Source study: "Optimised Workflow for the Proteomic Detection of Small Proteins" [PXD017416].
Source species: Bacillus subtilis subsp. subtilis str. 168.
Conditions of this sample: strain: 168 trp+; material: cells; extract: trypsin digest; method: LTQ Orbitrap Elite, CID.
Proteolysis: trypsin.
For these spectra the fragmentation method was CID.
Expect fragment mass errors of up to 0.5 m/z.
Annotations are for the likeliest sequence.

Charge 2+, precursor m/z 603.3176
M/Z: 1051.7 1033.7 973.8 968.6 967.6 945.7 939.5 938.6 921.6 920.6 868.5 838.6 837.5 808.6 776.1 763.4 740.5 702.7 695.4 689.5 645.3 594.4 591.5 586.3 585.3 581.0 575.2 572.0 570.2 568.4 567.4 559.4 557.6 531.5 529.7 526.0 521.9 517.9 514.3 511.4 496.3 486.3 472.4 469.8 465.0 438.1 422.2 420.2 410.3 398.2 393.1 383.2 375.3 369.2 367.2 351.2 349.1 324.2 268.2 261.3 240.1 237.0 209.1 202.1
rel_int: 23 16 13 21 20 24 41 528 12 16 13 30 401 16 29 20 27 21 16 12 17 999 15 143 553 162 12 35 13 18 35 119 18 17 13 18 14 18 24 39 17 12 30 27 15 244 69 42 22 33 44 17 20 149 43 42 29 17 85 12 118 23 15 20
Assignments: 240.1: a2 | 268.2: b2 | 351.2: b3-H2O | 369.2: b3 | 398.2: y3 | 410.3: y7-H2O++ | 469.8: y8++ | 511.4: y4 | 594.4: precursor-H2O++ | 740.5: y6 | 837.5: y7 | 838.6: y7 isotope | 938.6: y8 | 939.5: y8 isotope | 1051.7: y9
Possible identities:
1) [Carbamidomethyl]-PLTPNDIHNK [75%]
Neutral mass: 1204.621 Da